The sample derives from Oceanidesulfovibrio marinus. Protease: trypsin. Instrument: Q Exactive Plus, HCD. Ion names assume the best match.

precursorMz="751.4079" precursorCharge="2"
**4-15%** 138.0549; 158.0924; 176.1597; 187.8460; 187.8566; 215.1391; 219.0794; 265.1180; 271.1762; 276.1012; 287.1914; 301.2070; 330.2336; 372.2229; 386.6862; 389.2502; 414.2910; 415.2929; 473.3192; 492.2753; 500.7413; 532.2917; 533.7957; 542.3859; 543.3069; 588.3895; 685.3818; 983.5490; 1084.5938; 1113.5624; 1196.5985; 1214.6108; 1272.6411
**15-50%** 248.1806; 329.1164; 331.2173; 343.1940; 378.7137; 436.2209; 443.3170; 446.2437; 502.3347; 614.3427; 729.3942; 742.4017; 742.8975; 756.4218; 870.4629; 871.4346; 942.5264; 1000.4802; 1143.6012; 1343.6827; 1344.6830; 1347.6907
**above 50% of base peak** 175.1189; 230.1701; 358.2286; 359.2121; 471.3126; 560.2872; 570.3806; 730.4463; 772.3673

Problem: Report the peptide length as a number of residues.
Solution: It contains 11 residues.

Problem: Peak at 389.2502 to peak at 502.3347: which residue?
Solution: The interval measures 113.0845 and matches leucine or isoleucine (L/I), residue mass 113.0841.

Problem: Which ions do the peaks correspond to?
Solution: 175.1189 y(1) +R, 389.2502 y(3) +TL, 502.3347 y(4) +L, 730.4463 y(6) +VE, 942.5264 y(8) +PD, 1143.6012 y(10) +SN, 359.2121 b(1) +[TMT6plex]-E, 446.2437 b(2) +S, 560.2872 b(3) +N, 772.3673 b(5) +PD, 871.4346 b(6) +V, 1000.4802 b(7) +E, 1113.5624 b(8) +L, 1214.6108 b(9) +T, 158.0924 y(1)-NH3, 271.1762 y(2)-NH3, 372.2229 y(3)-NH3, 1196.5985 b(9)-H2O, 331.2173 a(1), 532.2917 a(3), 742.4017 prec-H2O++, 742.8975 prec-NH3++, 215.1391 int(LT), 230.1701 intact tag

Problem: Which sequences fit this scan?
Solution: [TMT6plex]-ESNPDVELTLR
Match confidence: 99%

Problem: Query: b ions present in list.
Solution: b1, b2, b3, b5, b6, b7, b8 and b9.

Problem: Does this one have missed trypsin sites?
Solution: Missed cleavages: none.

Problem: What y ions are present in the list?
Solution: y1, y3, y4, y6, y8 and y10.

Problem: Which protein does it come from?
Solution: LysR family transcriptional regulator (E8L03_05620, A0ABX6NDM1), residues 115 to 125 (other genes whose proteins hold it: 1).